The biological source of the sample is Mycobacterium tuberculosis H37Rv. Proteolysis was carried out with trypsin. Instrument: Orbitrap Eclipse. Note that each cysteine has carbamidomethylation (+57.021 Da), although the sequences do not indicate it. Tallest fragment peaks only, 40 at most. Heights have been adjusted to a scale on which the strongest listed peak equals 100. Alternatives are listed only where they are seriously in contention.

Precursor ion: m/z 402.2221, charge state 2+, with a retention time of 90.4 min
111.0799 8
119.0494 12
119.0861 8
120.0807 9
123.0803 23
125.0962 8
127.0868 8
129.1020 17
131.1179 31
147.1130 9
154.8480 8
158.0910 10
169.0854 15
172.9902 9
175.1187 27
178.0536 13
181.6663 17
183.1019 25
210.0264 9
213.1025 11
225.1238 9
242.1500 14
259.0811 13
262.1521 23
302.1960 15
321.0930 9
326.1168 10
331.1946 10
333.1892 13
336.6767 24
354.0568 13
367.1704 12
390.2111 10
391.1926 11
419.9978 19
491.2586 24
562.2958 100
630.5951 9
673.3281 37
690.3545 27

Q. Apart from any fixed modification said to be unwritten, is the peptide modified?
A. Negative.

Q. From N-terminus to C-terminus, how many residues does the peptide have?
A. It has 7 residues.

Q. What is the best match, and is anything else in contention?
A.
* LQATQSR, probability 99%

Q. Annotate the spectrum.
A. 158.0910 y1-NH3, 175.1187 y1, 225.1238 b2-NH3, 242.1500 b2, 262.1521 y2, 336.6767 y6-H2O(2+), 390.2111 y3, 491.2586 y4, 562.2958 y5, 673.3281 y6-NH3, 690.3545 y6